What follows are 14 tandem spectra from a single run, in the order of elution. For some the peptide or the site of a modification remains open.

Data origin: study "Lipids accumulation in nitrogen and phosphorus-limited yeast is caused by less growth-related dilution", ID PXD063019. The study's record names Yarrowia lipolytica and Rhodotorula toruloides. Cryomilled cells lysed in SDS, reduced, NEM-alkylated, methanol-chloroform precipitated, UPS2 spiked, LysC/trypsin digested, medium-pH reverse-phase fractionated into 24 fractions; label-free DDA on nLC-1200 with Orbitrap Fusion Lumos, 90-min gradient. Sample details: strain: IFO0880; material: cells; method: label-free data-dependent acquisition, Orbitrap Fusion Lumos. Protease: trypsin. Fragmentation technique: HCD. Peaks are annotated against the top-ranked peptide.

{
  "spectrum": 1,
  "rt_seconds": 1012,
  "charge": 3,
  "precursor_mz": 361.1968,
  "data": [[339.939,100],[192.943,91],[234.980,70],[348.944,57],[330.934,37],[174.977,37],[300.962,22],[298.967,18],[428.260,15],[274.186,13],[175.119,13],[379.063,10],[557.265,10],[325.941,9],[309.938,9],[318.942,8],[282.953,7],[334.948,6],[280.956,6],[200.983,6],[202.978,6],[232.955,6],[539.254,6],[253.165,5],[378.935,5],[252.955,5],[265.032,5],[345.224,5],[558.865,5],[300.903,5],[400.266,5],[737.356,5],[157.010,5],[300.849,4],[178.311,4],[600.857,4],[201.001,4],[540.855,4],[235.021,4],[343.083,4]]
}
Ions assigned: 175.119 = y1, 274.186 = y2, 345.224 = y3, 557.265 = y5, 428.260 = b4, 737.356 = b7, 539.254 = y5-H2O, 253.165 = b2-NH3, 400.266 = a4
Top candidate: LRTGPN(-nh3)DAVR, 40%

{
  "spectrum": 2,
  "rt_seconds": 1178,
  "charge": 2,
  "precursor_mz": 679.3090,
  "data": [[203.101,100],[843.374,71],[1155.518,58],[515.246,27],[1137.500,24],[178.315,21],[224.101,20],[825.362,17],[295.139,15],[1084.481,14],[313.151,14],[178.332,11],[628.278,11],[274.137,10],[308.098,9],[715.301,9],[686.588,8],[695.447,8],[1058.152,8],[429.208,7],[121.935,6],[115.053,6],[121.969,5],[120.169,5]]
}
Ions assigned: 203.101 = y2, 274.137 = y3, 515.246 = y6, 628.278 = b7, 843.374 = b9, 1084.481 = b12, 1155.518 = b13, 825.362 = b9-H2O, 1137.500 = b13-H2O, 295.139 = internal SQP-H2O, 313.151 = internal SQP
Top candidate: HAAGGYASQPGSAPS, 90%
Explained intensity: 75%
Peptide ends: one end was not made by the enzyme

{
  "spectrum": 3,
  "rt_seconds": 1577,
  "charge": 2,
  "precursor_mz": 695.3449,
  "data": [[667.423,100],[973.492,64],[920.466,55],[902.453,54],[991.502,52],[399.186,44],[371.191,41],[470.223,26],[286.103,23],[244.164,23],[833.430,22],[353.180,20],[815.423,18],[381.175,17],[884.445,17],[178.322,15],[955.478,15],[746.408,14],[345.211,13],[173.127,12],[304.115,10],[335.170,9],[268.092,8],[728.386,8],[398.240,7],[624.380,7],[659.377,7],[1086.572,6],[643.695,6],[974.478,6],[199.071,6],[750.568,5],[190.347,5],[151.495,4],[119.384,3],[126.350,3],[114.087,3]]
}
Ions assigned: 244.164 = y2, 345.211 = y3, 659.377 = y7, 746.408 = y8, 833.430 = y9, 920.466 = y10, 991.502 = y11, 199.071 = b2, 286.103 = b3, 399.186 = b4, 470.223 = b5, 398.240 = y4-H2O, 728.386 = y8-H2O, 815.423 = y9-H2O, 902.453 = y10-H2O, 973.492 = y11-H2O, 974.478 = y11-NH3, 1086.572 = y12-H2O, 268.092 = b3-H2O, 381.175 = b4-H2O, 371.191 = a4
Top candidate: (pyro)-ESSIASSSTAAATPK, 65%

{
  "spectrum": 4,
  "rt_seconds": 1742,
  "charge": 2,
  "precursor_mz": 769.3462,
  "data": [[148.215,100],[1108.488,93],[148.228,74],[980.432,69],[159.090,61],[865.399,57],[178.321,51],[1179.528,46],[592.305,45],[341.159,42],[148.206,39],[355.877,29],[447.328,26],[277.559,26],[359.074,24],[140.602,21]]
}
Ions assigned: 592.305 = y6, 865.399 = y9, 980.432 = y10, 1108.488 = y11, 1179.528 = y12, 341.159 = b3-H2O, 159.090 = imm. W
Top candidate: ATWAQDSADSTASAR, 90%
Explained intensity: 51%

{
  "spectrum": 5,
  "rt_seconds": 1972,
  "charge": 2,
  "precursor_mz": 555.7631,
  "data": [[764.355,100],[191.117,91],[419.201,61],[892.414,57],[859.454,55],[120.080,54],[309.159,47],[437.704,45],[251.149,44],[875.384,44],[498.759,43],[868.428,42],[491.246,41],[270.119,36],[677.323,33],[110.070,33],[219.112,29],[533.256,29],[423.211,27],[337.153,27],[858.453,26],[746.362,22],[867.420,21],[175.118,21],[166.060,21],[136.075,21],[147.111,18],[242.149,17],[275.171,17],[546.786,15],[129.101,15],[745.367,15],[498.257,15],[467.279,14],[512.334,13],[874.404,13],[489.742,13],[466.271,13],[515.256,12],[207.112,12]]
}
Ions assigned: 147.111 = y1, 275.171 = y2, 491.246 = y4, 677.323 = y5, 764.355 = y6, 892.414 = y7, 219.112 = b2, 129.101 = y1-H2O, 874.404 = y7-H2O, 875.384 = y7-NH3, 437.704 = y7-H2O++, 191.117 = a2, 120.080 = imm. F
Top candidate: AFQSWSEQK, 99%
Explained intensity: 44%
Peptide ends: one end was not made by the enzyme

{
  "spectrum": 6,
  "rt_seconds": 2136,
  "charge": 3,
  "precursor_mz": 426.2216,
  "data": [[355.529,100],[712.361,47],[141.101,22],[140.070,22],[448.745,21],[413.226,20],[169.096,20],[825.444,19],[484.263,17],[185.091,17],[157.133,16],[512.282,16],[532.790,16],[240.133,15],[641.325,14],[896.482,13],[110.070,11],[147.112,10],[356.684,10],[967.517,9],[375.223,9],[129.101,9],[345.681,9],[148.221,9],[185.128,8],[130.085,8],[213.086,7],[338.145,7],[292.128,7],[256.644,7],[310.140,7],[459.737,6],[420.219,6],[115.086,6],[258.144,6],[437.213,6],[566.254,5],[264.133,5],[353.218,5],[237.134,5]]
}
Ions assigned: 147.112 = y1, 375.223 = y3, 512.282 = y4, 256.644 = y4++, 641.325 = y5, 712.361 = y6, 356.684 = y6++, 825.444 = y7, 413.226 = y7++, 896.482 = y8, 448.745 = y8++, 967.517 = y9, 484.263 = y9++, 532.790 = y10++, 355.529 = y10+++, 213.086 = b2, 310.140 = b3, 129.101 = y1-H2O, 130.085 = y1-NH3, 258.144 = y2-H2O, 292.128 = b3-H2O, 185.091 = a2, 420.219 = prec-H2O+++, 141.101 = internal PA-CO, 157.133 = internal AL-CO, 169.096 = internal PA, 185.128 = internal AL, 237.134 = internal HV, 240.133 = internal PAA, 338.145 = internal AEH, 353.218 = internal PAAL, 437.213 = internal AEHV, 110.070 = imm. H
Top candidate: (pyro)-ETPAALAEHVEK, 75%

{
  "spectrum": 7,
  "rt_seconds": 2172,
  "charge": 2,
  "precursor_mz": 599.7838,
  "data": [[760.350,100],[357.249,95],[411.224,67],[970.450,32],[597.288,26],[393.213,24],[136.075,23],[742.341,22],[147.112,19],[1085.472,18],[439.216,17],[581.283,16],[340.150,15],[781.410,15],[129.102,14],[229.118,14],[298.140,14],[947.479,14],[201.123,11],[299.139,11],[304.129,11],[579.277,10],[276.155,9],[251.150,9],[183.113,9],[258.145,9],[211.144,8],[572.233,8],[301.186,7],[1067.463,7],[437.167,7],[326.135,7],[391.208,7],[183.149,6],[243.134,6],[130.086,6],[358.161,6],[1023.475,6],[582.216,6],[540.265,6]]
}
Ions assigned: 147.112 = y1, 276.155 = y2, 540.265 = y4, 597.288 = y5, 970.450 = y8, 1085.472 = y9, 229.118 = b2, 340.150 = b3, 439.216 = b4, 760.350 = b7, 129.102 = y1-H2O, 130.086 = y1-NH3, 258.145 = y2-H2O, 579.277 = y5-H2O, 1067.463 = y9-H2O, 742.341 = b7-H2O, 201.123 = a2, 411.224 = a4, 326.135 = internal DE(-h2o)V, 136.075 = imm. Y
Top candidate: LDE(-h2o)VYGTYEK, 85%
Explained intensity: 61%

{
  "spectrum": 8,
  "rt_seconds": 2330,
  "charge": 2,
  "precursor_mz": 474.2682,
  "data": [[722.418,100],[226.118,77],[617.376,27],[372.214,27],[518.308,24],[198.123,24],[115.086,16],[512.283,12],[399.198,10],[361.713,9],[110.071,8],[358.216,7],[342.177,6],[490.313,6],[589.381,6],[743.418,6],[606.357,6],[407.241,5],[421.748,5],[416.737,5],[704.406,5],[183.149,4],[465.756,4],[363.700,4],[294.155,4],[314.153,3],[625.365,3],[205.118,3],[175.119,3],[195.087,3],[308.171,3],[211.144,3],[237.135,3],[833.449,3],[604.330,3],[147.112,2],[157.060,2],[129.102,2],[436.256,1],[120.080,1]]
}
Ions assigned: no ion series assigned
Top candidate: unidentified

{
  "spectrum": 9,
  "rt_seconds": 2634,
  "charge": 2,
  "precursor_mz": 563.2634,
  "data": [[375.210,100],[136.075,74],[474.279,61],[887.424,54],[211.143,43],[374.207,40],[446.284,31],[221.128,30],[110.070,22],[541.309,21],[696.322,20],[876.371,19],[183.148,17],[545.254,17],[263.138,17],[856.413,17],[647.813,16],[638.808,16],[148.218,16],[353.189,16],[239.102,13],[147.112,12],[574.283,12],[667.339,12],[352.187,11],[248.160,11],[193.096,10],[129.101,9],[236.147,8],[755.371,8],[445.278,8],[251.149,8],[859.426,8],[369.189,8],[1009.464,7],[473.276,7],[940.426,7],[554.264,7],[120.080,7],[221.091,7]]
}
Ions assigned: 239.102 = y2, 251.149 = b2, 667.339 = b6, 887.424 = b8, 221.091 = y2-H2O, 859.426 = a8, 554.264 = prec-H2O++, 110.070 = imm. H, 136.075 = imm. Y
Top candidate: LHITSDYGYG, 55%

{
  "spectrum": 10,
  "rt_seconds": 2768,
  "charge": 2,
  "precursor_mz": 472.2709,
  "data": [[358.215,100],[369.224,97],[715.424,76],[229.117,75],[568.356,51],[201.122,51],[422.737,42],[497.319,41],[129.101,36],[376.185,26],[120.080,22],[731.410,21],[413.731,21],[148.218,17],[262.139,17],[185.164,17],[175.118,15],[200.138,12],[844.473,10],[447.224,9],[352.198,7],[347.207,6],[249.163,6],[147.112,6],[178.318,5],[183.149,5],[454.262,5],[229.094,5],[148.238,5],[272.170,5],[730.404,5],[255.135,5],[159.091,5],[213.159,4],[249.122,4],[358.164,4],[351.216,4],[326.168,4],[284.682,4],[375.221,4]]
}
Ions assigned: 175.118 = y1, 272.170 = y2, 369.224 = y3, 497.319 = y4, 249.163 = y4++, 568.356 = y5, 284.682 = y5++, 715.424 = y6, 358.215 = y6++, 844.473 = y7, 422.737 = y7++, 229.117 = b2, 376.185 = b3, 447.224 = b4, 351.216 = y3-H2O, 352.198 = y3-NH3, 413.731 = y7-H2O++, 201.122 = a2, 200.138 = internal AK, 347.207 = internal FAK, 120.080 = imm. F
Top candidate: VEFAKPPR, 99%
Explained intensity: 79%
Peptide ends: one end was not made by the enzyme

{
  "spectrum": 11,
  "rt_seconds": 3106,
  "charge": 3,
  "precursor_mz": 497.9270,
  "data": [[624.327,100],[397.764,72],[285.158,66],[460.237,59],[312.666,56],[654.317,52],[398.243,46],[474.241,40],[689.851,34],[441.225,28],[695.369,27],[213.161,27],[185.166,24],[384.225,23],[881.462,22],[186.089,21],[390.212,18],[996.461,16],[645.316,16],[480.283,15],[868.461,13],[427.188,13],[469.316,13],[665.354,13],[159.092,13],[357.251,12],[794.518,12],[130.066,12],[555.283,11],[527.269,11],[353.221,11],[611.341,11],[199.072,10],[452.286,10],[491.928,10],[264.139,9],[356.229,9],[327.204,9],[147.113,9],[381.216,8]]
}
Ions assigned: 390.212 = y3, 527.269 = y4, 264.139 = y4++, 624.327 = y5, 312.666 = y5++, 695.369 = y6, 441.225 = y7++, 996.461 = y8, 555.283 = y9++, 689.851 = y12++, 460.237 = y12+++, 213.161 = b2, 611.341 = b6, 868.461 = b8, 185.166 = a2, 491.928 = prec-H2O+++, 159.092 = imm. W
Top candidate: LVT(-h2o)SIDWAPHTNR, 50%; alternatively LVTS(-h2o)IDWAPHTNR, 35%

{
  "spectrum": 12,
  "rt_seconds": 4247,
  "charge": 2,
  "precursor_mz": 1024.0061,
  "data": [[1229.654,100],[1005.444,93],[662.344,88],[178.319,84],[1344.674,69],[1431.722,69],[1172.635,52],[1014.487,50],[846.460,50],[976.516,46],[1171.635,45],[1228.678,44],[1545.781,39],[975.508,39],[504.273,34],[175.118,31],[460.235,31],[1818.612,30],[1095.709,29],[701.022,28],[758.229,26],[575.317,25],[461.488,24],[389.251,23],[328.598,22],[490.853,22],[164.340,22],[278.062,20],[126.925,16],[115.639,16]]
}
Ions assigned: 175.118 = y1, 389.251 = y3, 504.273 = y4, 575.317 = y5, 662.344 = y6, 846.460 = y8, 975.508 = y9, 1171.635 = y11, 1228.678 = y12, 1014.487 = prec-H2O++, 976.516 = y9 isotope, 1172.635 = y11 isotope
Top candidate: LAGASTN(deam)SDGPVEALSADLTR picked at isotope +1, 55%; alternatively LAGASTNSDGPVEALSADLTR picked at isotope +2, 35%

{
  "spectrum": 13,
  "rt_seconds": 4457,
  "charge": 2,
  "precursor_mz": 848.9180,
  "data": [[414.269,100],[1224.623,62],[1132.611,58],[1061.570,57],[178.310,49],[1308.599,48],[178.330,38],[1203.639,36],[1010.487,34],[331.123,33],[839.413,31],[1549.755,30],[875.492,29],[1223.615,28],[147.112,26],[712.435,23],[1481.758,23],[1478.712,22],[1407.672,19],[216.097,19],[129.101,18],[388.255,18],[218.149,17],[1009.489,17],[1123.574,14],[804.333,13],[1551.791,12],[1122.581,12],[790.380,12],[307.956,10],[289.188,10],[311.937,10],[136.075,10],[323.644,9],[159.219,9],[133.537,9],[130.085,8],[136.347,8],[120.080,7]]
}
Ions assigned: 147.112 = y1, 414.269 = y4, 712.435 = y7, 875.492 = y8, 1061.570 = y9, 1132.611 = y10, 1203.639 = y11, 216.097 = b2, 331.123 = b3, 129.101 = y1-H2O, 130.085 = y1-NH3, 804.333 = b7-H2O, 136.075 = imm. Y
Top candidate: SQDYAAWYGQIPGLK, 99%
Explained intensity: 43%
Peptide ends: one end was not made by the enzyme

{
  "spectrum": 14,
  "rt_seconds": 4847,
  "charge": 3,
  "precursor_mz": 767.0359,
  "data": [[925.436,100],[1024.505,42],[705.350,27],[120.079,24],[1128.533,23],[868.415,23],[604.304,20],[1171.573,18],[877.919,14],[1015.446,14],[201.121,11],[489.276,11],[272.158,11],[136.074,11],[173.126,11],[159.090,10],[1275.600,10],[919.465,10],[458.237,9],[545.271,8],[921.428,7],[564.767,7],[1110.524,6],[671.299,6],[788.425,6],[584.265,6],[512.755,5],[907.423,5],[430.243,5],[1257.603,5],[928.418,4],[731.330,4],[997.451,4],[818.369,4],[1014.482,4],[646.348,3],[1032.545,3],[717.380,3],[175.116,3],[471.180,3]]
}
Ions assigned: 175.116 = y1, 489.276 = y4, 604.304 = y5, 705.350 = y6, 868.415 = y7, 925.436 = y8, 1024.505 = y9, 512.755 = y9++, 1171.573 = y10, 877.919 = y16++, 921.428 = y17++, 1014.482 = y18++, 201.121 = b2, 272.158 = b3, 458.237 = b4, 545.271 = b5, 1015.446 = b10, 1128.533 = b11, 1275.600 = b12, 907.423 = y8-H2O, 1110.524 = b11-H2O, 173.126 = a2, 430.243 = a4, 471.180 = internal PDGSN, 584.265 = internal PDGSNL, 120.079 = imm. F, 136.074 = imm. Y, 159.090 = imm. W
Top candidate: SLAWSPDGSNLFVGYTDSQVR, 99%
Explained intensity: 88%
Peptide ends: one end was not made by the enzyme